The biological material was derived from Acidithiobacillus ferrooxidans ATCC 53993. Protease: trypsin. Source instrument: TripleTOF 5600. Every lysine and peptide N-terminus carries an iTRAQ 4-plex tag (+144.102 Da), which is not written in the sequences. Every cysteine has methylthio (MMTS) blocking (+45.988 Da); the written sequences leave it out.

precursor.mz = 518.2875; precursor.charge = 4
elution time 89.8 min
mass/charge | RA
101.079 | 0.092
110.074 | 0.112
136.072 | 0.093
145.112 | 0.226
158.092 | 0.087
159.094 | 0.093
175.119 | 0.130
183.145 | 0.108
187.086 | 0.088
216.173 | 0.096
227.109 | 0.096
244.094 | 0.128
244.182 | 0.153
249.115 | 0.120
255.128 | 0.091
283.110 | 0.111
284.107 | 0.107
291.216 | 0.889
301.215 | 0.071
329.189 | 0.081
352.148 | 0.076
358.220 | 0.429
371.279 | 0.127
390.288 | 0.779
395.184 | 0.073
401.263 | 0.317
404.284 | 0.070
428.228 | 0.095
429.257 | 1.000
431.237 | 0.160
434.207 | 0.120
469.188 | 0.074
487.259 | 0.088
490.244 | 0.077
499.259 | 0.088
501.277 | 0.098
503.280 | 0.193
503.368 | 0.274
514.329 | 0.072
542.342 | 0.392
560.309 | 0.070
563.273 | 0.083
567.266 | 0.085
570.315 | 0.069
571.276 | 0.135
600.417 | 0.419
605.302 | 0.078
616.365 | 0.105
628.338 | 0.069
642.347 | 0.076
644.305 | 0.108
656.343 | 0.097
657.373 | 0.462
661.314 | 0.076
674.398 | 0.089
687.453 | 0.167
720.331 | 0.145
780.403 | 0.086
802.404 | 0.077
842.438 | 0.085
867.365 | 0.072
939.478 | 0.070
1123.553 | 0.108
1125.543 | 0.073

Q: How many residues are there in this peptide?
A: Residue count: 17.

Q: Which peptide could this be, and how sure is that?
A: VNALDQGNEGLQSPIVK (confidence 0.99)

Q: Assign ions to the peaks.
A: 291.216 = y1 | 390.288 = y2 | 503.368 = y3 | 600.417 = y4 | 687.453 = y5 | 244.182 = b1 | 358.220 = b2 | 429.257 = b3 | 542.342 = b4 | 657.373 = b5 | 842.438 = b7 | 939.478 = b8-NH3 | 1125.543 = b10-NH3 | 401.263 = a3 | 244.094 = int(DQ)

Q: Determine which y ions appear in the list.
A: y1, y2, y3, y4 and y5.

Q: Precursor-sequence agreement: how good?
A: The calculated m/z equals 518.2913; accordingly, the error equals -7.3 ppm.

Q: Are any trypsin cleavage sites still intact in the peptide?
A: Zero.